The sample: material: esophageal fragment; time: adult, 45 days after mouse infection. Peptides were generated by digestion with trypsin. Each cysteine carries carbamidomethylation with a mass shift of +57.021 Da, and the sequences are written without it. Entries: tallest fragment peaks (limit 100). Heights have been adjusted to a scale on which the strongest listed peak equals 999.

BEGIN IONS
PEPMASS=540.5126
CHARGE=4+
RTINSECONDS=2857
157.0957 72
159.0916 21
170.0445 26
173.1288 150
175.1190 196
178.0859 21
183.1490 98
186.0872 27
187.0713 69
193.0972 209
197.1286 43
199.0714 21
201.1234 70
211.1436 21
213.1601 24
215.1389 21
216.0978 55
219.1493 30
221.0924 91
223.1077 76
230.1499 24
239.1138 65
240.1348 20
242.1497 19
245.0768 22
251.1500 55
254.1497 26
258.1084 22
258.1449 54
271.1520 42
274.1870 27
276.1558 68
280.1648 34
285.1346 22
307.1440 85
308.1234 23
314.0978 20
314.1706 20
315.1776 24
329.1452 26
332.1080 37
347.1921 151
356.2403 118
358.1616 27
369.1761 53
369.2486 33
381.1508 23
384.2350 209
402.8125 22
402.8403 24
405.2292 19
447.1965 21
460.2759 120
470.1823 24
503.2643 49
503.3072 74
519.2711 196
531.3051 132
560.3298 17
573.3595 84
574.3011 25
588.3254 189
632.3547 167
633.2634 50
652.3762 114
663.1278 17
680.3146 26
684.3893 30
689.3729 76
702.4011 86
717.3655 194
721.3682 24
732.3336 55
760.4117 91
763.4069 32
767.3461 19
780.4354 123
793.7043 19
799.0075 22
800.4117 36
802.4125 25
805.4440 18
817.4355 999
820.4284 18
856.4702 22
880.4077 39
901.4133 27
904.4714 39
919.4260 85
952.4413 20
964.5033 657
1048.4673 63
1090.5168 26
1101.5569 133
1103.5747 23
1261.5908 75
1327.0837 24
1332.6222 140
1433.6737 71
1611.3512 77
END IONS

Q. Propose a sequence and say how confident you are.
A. AGYSPLHTACHFGQINMVR
Confidence: very strong

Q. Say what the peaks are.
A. 175.1190 y1 | 274.1870 y2 | 405.2292 y3 | 519.2711 y4 | 632.3547 y5 | 760.4117 y6 | 817.4355 y7 | 964.5033 y8 | 1101.5569 y9 | 1261.5908 y10 | 1332.6222 y11 | 1433.6737 y12 | 800.4117 y7-NH3 | 308.1234 GYS internal | 470.1823 HTAC internal | 680.3146 PLHTAC internal
Likely co-fragmented peptide: RNIFGESDELIAEK, charge 3, m/z 540.95; its peaks: 271.1520 b2 | 276.1558 y2 | 347.1921 y3 | 384.2350 b3 | 460.2759 y4 | 531.3051 b4 | 573.3595 y5 | 588.3254 b5 | 702.4011 y6 | 717.3655 b6 | 919.4260 b8 | 1048.4673 b9